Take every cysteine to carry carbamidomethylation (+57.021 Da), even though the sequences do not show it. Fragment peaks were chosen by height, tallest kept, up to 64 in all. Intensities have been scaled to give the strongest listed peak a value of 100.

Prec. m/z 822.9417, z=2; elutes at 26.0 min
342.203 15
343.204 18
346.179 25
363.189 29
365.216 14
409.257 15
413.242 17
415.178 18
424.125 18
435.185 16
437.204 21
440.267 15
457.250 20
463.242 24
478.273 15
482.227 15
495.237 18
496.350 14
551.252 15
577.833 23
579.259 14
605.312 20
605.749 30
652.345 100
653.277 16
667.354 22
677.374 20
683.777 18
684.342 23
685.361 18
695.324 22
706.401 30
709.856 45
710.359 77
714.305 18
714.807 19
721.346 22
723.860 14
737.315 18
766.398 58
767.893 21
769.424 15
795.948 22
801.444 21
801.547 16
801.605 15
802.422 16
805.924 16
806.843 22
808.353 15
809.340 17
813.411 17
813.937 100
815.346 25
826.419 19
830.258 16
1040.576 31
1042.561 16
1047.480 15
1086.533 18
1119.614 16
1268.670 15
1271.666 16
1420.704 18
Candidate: IIDATAGRLELEESK (0.90)
Chemical formula: C70H121N19O26
Theoretical neutral mass: 1643.8730 Da
Explained intensity: 34%
Bonds covered: 6 of 14
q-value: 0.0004
Precursor neutral mass: 1643.869 Da
Ion assignments:
m/z 342.20: b3
m/z 363.19: y3
m/z 413.24: b4
m/z 605.31: y5
m/z 652.35: y12^2+
m/z 709.86: y13^2+
m/z 710.36: y13^2+ iso1
m/z 766.40: y14^2+
m/z 813.94: parent-H2O^2+
m/z 1040.58: b10
m/z 1042.56: y9-H2O

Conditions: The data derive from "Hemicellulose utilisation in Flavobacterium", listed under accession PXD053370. Taxonomy: Flavobacterium sp. F52. Recorded for this sample: strain: DSM2064 (UW101); material: whole cells; medium: minimal A medium with glucose. Peptides were generated by digestion with trypsin. The instrument used was Orbitrap Fusion.